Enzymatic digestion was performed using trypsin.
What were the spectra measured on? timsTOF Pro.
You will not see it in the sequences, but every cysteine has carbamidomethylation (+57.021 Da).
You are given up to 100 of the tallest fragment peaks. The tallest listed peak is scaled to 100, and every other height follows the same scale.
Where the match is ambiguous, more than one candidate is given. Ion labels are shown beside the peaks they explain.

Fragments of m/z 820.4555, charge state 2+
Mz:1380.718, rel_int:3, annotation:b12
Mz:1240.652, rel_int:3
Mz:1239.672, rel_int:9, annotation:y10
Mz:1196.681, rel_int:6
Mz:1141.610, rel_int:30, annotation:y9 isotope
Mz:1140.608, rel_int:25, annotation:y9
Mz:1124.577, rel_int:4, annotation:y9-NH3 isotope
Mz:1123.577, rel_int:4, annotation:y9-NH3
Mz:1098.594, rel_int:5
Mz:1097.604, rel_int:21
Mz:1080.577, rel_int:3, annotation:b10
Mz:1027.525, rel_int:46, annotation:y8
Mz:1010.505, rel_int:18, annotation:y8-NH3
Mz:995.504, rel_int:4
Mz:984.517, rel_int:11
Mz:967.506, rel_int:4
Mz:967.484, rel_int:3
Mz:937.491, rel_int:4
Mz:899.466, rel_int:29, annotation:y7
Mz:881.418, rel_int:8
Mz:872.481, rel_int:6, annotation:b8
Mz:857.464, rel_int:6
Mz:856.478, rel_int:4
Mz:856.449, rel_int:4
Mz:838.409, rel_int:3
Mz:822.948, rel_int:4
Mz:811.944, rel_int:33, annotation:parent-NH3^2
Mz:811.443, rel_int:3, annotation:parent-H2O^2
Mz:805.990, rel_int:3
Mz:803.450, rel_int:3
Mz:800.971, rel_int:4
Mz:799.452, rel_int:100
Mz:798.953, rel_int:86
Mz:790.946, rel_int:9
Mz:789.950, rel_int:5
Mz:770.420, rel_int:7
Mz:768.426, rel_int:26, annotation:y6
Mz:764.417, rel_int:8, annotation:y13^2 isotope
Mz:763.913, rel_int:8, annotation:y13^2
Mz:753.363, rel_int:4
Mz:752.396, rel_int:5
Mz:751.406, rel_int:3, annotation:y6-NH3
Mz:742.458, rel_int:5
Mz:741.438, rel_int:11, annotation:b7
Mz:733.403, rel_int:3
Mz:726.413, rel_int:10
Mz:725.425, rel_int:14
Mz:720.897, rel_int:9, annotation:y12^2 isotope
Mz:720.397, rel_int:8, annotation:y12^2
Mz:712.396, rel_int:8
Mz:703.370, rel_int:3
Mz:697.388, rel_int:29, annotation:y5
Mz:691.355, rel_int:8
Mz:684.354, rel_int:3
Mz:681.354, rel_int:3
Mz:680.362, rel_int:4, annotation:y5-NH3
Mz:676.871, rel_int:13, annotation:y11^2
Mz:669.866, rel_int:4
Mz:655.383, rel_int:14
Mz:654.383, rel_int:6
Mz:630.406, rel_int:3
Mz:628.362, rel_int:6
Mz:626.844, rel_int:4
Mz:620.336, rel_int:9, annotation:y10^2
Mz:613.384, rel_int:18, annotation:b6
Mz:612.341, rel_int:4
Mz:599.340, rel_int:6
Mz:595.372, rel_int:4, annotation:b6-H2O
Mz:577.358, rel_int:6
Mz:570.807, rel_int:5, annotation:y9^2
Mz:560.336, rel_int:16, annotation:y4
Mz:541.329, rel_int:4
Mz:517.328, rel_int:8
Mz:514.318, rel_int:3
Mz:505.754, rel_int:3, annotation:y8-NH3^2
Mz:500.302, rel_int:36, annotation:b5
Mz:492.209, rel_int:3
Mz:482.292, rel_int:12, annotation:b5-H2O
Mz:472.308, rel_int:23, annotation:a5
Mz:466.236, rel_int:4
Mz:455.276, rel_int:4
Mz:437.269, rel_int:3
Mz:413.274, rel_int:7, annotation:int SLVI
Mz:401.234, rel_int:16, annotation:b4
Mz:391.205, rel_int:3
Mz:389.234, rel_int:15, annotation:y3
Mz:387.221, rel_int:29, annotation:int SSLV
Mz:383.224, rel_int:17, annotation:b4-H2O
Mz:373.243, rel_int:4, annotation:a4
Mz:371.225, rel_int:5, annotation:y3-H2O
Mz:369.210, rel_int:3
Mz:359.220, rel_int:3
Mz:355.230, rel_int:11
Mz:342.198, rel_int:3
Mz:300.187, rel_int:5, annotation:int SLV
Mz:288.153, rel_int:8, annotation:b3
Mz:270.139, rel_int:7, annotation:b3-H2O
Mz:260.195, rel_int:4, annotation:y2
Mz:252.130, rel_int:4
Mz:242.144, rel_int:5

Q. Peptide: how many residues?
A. 14 residues in total.

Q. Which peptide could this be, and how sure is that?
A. LSSLVIQMAHK[+43.0058]EIK (90%)

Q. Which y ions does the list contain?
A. y2, y3, y4, y5, y6, y7, y8, y9, y10, y11, y12 and y13.